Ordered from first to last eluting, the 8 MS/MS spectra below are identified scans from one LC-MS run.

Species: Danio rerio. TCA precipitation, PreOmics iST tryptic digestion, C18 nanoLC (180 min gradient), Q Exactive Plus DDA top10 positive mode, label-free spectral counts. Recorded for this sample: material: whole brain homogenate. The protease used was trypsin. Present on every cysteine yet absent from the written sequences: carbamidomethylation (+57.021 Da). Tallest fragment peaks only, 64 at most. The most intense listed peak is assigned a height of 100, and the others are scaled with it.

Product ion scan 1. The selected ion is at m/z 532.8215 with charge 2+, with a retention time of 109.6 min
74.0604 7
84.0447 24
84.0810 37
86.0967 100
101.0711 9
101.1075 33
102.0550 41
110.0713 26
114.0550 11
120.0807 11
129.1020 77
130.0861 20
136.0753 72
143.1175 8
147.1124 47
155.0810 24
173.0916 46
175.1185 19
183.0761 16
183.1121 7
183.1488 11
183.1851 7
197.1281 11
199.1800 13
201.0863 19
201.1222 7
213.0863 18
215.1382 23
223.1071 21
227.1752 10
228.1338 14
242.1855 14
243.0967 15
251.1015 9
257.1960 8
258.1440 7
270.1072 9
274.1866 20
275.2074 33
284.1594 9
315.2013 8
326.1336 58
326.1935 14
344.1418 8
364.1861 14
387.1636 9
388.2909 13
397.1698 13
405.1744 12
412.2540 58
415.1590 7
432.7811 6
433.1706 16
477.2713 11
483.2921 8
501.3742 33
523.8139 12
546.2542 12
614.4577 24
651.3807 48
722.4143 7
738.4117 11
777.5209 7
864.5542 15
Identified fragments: y1+ = 147.1124; y2+ = 275.2074; y3+ = 388.2909; y4+ = 501.3742; y5+ = 614.4577; y6+ = 777.5209; y7+ = 864.5542; y7++ = 432.7811; b2+ = 201.0863; y1-H2O+ = 129.1020; y1-NH3+ = 130.0861; y2-H2O+ = 257.1960; b2-H2O+ = 183.0761; b3-H2O+ = 270.1072; b4-H2O+ = 433.1706; b5-H2O+ = 546.2542; a1+ = 102.0550; a2+ = 173.0916; prec-H2O++ = 523.8139; int IL-CO = 199.1800; int SY-CO = 223.1071; int IL = 227.1752; int IK = 242.1855; int SY = 251.1015; int SYI = 364.1861; int SYIL = 477.2713; imm(E-H2O) = 84.0447; imm(K-NH3) = 84.0810; imm(L/I) = 86.0967; imm(K) = 101.1075; imm(Y) = 136.0753
Peptide candidates:
1. EASYILIKK [high, 99%]
Bonds covered: 7 of 8; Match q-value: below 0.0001; Residues the ladder does not order: E1-A2

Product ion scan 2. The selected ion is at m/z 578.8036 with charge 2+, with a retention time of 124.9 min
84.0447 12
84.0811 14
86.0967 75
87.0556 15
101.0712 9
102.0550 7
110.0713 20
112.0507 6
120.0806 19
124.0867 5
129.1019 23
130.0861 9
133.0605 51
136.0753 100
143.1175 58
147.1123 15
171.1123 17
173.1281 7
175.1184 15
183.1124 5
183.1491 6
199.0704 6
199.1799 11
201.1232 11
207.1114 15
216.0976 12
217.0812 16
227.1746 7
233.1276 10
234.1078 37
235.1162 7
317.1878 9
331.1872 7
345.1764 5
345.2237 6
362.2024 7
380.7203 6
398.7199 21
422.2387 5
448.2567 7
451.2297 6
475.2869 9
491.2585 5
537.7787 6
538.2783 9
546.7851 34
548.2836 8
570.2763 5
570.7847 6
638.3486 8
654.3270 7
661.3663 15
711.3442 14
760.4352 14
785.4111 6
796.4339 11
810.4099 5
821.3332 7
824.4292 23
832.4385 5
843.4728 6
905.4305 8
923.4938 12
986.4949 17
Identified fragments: y1+ = 147.1123; y3+ = 362.2024; y4+ = 475.2869; y5+ = 638.3486; y6+ = 785.4111; y9+ = 986.4949; b2+ = 171.1123; y1-H2O+ = 129.1019; y1-NH3+ = 130.0861; y3-NH3+ = 345.1764; a2+ = 143.1175; imm(Q-NH3) = 84.0447; imm(K-NH3) = 84.0811; imm(L/I) = 86.0967; imm(Q) = 101.0712; imm(F) = 120.0806; imm(Y) = 136.0753
Peptide candidates:
1. AVGGSFYIQSK [high, 99%]
Bonds covered: 6 of 10; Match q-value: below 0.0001; Residues the ladder does not order: A1-V2, G3-S5, Q9-S10

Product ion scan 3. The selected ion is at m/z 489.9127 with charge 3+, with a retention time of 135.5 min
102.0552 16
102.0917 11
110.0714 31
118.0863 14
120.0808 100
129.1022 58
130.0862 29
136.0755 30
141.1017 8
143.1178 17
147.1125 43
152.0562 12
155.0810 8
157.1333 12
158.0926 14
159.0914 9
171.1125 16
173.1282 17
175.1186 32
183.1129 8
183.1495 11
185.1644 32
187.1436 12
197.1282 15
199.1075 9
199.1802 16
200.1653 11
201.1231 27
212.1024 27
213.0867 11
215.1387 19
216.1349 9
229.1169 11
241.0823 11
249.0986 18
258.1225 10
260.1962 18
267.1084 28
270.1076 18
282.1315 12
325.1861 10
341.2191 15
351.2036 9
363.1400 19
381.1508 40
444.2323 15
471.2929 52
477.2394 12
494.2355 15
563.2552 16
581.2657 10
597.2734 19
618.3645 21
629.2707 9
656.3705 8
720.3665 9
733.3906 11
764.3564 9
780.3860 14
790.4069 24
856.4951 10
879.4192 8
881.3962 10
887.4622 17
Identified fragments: y1+ = 147.1125; y2+ = 260.1962; y4+ = 471.2929; y5+ = 618.3645; y6+ = 733.3906; y7+ = 790.4069; y8+ = 887.4622; y8++ = 444.2323; b2+ = 267.1084; b3+ = 381.1508; b4+ = 494.2355; b5+ = 581.2657; y1-H2O+ = 129.1022; y1-NH3+ = 130.0862; b2-H2O+ = 249.0986; b3-H2O+ = 363.1400; b5-H2O+ = 563.2552; b5-H2O++ = 282.1315; a1+ = 102.0552; int PG = 155.0810; int IS-CO = 173.1282; int IS-H2O = 183.1129; int IS = 201.1231; int PN = 212.1024; int PGD = 270.1076; int PNL = 325.1861; imm(H) = 110.0714; imm(F) = 120.0808
Peptide candidates:
1. EHNISPGDFPNLK [high, 99%]
Bonds covered: 10 of 12; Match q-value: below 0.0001; Residues the ladder does not order: E1-H2, P10-N11

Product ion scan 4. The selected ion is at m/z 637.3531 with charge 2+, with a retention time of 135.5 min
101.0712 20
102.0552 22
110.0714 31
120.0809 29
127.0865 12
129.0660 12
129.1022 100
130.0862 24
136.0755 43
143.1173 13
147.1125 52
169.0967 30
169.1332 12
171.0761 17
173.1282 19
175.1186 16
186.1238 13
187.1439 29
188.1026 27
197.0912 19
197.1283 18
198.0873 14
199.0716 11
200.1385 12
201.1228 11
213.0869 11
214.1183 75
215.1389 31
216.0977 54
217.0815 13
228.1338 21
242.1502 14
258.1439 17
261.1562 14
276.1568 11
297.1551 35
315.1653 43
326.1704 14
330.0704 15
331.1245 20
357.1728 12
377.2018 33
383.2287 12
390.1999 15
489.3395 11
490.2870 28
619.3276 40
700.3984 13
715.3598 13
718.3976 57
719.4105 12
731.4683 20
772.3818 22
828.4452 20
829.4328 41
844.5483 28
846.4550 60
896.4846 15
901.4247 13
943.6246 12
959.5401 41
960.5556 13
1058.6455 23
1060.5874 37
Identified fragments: y1+ = 147.1125; y2+ = 276.1568; y3+ = 377.2018; y4+ = 490.2870; y5+ = 619.3276; y6+ = 718.3976; y7+ = 846.4550; y8+ = 959.5401; y9+ = 1060.5874; b2+ = 214.1183; b3+ = 315.1653; y1-H2O+ = 129.1022; y1-NH3+ = 130.0862; y2-H2O+ = 258.1439; y7-H2O+ = 828.4452; y7-NH3+ = 829.4328; b2-NH3+ = 197.0912; b3-H2O+ = 297.1551; a2+ = 186.1238; int TL-CO = 187.1439; int TL-H2O = 197.1283; int QV-CO = 200.1385; int TL = 215.1389; int QV = 228.1338; int LQ = 242.1502; imm(Q) = 101.0712; imm(E) = 102.0552
Peptide candidates:
1. VNTLQVELTEK [high, 99%]
Bonds covered: 9 of 10; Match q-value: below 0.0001; Residues the ladder does not order: V1-N2
Probable second peptide in the scan: NTDVLLETLKK, charge 2, m/z 637.38; its peaks: b2+ = 216.0977; b3+ = 331.1245; y4+ = 489.3395; y6+ = 731.4683; y7+ = 844.5483; y9+ = 1058.6455

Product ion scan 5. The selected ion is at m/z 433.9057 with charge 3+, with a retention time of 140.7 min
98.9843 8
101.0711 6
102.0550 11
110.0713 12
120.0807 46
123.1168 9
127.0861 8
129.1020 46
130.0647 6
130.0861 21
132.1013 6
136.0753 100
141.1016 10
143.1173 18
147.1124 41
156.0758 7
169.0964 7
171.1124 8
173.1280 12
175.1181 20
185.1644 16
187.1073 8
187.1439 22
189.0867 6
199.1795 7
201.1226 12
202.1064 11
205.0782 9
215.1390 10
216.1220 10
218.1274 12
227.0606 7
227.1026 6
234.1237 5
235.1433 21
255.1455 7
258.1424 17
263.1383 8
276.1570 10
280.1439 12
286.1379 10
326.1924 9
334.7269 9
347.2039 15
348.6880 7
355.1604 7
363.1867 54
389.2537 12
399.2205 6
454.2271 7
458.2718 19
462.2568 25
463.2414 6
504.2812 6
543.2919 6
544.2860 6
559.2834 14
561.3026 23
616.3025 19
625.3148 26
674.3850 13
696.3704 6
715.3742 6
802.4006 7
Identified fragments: y1+ = 147.1124; y2+ = 276.1570; y3+ = 363.1867; y4+ = 462.2568; y5+ = 625.3148; b3+ = 389.2537; b4+ = 504.2812; b5+ = 561.3026; b6+ = 674.3850; y1-H2O+ = 129.1020; y1-NH3+ = 130.0861; y2-H2O+ = 258.1424; b5-H2O+ = 543.2919; int GI-CO = 143.1173; int VS-H2O = 169.0964; int GI = 171.1124; int VS = 187.1073; int YV-CO = 235.1433; int YV = 263.1383; int LDG = 286.1379; int LDGI = 399.2205; imm(E) = 102.0550; imm(F) = 120.0807; imm(Y) = 136.0753
Peptide candidates:
1. KFLDGIYVSEK isolated at M+1 [fairly high, 90%]
Bonds covered: 8 of 10; Residues the ladder does not order: K1-L3

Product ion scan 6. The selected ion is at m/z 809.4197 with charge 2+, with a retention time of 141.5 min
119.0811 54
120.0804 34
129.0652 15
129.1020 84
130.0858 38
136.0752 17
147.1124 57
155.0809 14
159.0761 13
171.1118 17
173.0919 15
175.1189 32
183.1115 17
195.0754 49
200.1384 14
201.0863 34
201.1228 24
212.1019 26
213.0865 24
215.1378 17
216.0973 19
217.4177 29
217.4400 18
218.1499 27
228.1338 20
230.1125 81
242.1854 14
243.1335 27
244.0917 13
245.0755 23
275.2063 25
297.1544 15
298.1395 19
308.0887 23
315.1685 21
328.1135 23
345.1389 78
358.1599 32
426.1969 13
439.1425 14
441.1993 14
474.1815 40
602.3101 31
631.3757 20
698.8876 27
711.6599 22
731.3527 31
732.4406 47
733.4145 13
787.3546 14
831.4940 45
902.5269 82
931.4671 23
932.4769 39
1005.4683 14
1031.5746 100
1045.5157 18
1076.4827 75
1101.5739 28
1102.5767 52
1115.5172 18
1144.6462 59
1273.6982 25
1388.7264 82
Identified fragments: y1+ = 147.1124; y2+ = 275.2063; y5+ = 631.3757; y7+ = 831.4940; y8+ = 902.5269; y9+ = 1031.5746; y10+ = 1144.6462; y11+ = 1273.6982; y12+ = 1388.7264; b2+ = 230.1125; b3+ = 345.1389; b4+ = 474.1815; b7+ = 787.3546; y1-H2O+ = 129.1020; y1-NH3+ = 130.0858; b2-H2O+ = 212.1019; b2-NH3+ = 213.0865; b3-NH3+ = 328.1135; int DEL = 358.1599
Peptide candidates:
1. TQDELEAVTNEIKK [high, 99%]
Bonds covered: 9 of 13; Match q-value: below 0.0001; Residues the ladder does not order: T1-Q2, V8-T9, N10-I12
Probable second peptide in the scan: GAGTGGLGLTVEGPTEAK, charge 2, m/z 807.92; its peaks: b2+ = 129.0652; y2+ = 218.1499; y6+ = 602.3101; y7+ = 731.3527; y9+ = 931.4671; y11+ = 1101.5739

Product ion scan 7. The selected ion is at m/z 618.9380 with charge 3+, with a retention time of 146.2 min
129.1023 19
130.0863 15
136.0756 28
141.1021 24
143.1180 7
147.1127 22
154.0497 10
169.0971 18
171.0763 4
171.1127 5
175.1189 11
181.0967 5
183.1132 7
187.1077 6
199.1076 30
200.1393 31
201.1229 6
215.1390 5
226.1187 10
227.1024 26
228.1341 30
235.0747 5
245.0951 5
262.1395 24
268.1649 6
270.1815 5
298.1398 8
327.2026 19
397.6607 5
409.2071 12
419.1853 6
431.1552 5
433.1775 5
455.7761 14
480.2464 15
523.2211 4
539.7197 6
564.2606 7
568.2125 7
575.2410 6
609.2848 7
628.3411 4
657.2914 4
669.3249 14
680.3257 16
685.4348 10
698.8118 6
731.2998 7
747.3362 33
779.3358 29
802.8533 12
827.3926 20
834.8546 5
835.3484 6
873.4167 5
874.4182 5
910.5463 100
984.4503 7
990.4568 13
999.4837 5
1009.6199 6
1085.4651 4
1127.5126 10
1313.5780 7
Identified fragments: y1+ = 147.1127; y2+ = 262.1395; y3+ = 409.2071; y4+ = 480.2464; y5+ = 609.2848; y6+ = 680.3257; y7+ = 827.3926; y8+ = 990.4568; y9+ = 1127.5126; y9++ = 564.2606; y11+ = 1313.5780; y11++ = 657.2914; y13++ = 779.3358; b2+ = 169.0971; b3+ = 298.1398; b8++ = 433.1775; y1-H2O+ = 129.1023; y1-NH3+ = 130.0863; y13-CH4SO++ = 747.3362; y14-H2O++ = 834.8546; y14-NH3++ = 835.3484; a2+ = 141.1021; imm(Y) = 136.0756
Peptide candidates:
1. APEPM(+15.99)GEHYFAEAFDK [high, 99%]
Bonds covered: 12 of 15; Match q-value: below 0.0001; Residues the ladder does not order: A1-P2, P4-M5, G6-E7
Probable second peptide in the scan: NLVPQQALVVR, charge 2, m/z 618.88; its peaks: y1+ = 175.1189; b2+ = 228.1341; b3+ = 327.2026; y6+ = 685.4348; y8+ = 910.5463; y9+ = 1009.6199

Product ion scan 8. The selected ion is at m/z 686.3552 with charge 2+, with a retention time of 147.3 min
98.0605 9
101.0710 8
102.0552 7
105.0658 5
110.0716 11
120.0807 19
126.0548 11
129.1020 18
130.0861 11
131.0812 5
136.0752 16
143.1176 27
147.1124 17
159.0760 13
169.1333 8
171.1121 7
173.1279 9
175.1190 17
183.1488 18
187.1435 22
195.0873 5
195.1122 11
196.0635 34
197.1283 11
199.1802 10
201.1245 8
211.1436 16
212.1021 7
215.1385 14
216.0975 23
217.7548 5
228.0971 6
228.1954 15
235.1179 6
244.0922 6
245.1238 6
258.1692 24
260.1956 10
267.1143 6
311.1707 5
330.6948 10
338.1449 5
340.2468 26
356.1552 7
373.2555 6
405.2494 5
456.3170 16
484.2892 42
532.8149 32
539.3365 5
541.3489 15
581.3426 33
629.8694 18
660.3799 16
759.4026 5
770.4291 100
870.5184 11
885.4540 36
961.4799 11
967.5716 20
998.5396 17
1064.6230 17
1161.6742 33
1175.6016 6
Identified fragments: y1+ = 175.1190; y3+ = 373.2555; y6+ = 770.4291; y7+ = 885.4540; y8+ = 998.5396; b2+ = 159.0760; b3-H2O+ = 228.0971; b4-H2O+ = 356.1552; a2+ = 131.0812; imm(Q) = 101.0710
Peptide candidates:
1. GTSQIDPNWVVR [high, 99%]
Bonds covered: 6 of 11; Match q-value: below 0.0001; Residues the ladder does not order: G1-T2, S3-Q4, P7-W9
Probable second peptide in the scan: IPPPPPLPPPPPR, charge 2, m/z 686.41; its peaks: b2+ = 211.1436; b4+ = 405.2494; y6+ = 660.3799; y8+ = 870.5184; y9+ = 967.5716; y10+ = 1064.6230; y11+ = 1161.6742